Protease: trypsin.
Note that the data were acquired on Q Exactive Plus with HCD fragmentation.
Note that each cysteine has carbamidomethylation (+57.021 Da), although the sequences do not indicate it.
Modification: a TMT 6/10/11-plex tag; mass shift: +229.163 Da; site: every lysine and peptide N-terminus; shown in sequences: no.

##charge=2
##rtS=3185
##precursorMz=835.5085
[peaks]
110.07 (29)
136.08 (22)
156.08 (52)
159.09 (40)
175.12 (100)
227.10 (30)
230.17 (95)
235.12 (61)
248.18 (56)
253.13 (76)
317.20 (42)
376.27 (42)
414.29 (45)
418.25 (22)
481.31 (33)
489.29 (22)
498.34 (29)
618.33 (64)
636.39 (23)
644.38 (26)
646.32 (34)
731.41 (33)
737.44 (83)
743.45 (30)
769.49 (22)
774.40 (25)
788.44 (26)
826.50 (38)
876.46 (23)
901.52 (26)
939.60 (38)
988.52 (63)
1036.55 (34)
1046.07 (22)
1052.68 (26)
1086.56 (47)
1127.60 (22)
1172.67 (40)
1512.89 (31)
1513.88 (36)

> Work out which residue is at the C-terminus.
Arginine, symbol R.

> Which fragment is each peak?
175.12 y1, 230.17 cleaved tag, 618.33 b4, 317.20 b1, 1172.67 b10, 939.60 y9, 826.50 prec-H2O++, 481.31 y4-NH3, 731.41 b5, 498.34 y4, 1052.68 y10, 788.44 b6, 901.52 b7, 418.25 b2, 489.29 b3, 769.49 y7

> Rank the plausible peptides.
STAELGISLAPLIR
Confidence: 99%
Not ruled out: none close

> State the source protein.
Deoxyhypusine synthase (DQK91_21460, A0A6P1ZAN3), residues 46 to 59.

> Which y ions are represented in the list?
y1, y4, y7, y9 and y10.